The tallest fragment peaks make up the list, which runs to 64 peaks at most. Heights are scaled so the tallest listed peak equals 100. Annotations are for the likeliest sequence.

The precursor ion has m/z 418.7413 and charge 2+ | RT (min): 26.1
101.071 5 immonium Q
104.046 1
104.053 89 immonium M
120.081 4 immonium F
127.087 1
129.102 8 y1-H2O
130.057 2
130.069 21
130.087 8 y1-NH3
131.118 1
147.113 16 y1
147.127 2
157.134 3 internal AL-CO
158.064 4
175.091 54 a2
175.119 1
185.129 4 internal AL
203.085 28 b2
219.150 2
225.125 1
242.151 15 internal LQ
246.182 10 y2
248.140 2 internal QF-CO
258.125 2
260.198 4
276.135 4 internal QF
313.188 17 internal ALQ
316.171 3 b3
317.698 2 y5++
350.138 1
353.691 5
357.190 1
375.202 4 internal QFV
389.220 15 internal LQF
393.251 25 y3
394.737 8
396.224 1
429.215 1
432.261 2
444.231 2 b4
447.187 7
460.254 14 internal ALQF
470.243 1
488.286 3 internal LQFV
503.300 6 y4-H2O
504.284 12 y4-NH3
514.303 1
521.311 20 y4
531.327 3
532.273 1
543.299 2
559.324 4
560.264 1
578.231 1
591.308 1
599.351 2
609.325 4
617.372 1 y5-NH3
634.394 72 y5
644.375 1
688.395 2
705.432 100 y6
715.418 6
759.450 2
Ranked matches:
- MALQFVK (confidence 0.99)
Mods: none | Molecular formula: C39H65N9O9S | Explained intensity: 84% | Protein match: Carboxyl-terminal protease (DVU_2336, Q729L4) | Precursor neutral mass: 835.468 Da | Order not fixed by the main ion series: none

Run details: Organisms in this study: Nitratidesulfovibrio vulgaris str. Hildenborough and Methanococcus maripaludis S2. Conditions of this sample: material: whole cells; medium: CCMA medium, anaerobic, 37 °C; time: stationary phase. The peptides result from digestion with trypsin. The instrument in this experiment was Orbitrap Exploris 480; ions were fragmented by HCD.